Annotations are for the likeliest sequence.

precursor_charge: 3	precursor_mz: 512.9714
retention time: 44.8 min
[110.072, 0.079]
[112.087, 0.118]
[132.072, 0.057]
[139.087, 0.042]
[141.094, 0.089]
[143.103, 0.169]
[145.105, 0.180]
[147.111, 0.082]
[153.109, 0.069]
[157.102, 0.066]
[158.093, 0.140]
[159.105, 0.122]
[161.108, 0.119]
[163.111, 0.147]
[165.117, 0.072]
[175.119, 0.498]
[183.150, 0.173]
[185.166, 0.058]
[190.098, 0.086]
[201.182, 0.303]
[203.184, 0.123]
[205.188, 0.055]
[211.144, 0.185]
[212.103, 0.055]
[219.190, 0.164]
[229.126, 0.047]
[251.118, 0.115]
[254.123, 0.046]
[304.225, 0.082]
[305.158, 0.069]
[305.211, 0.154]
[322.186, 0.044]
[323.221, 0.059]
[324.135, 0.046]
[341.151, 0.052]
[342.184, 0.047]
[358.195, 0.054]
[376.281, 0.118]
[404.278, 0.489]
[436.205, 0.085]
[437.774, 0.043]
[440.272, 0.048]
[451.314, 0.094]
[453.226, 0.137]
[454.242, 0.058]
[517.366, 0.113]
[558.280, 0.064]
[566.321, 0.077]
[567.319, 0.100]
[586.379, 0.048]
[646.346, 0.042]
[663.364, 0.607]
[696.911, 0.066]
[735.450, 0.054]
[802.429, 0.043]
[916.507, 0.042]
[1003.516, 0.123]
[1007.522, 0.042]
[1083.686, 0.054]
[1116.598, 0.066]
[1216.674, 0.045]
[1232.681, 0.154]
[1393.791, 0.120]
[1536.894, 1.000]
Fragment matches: y1 = 175.119 | y2 = 322.186 | y3 = 453.226 | y4 = 566.321 | y5 = 663.364 | y9(2+) = 567.319 | b1 = 404.278 | b2 = 517.366 | b5(2+) = 437.774 | y1-17 = 158.093 | y2-17 = 305.158 | y3-17 = 436.205 | y5-17 = 646.346 | y6-17 = 802.429 | y8-17 = 1003.516 | y9-17 = 1116.598 | b3-18 = 586.379 | a1 = 376.281 | prec = 1536.894 | internal PIM = 342.184 | immonium R-17 = 112.087 | tag ion = 305.211
Putative peptide: (+304.21)-VLSNRPIMFR (0.99)
Chemical formula: C62[13C]7H117N20[15N]O16S
Precursor mass error: +0.7 ppm
Matched intensity: 52%
Bond coverage: 7 of 9
Measured neutral mass: 1535.892 Da

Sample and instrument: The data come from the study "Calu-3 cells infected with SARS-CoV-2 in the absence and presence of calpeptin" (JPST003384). The sample material stems from Homo sapiens. Recorded for this sample: strain: Calu-3; material: cells. Digested with trypsin. The experiment used TripleTOF 5600 as its mass spectrometer.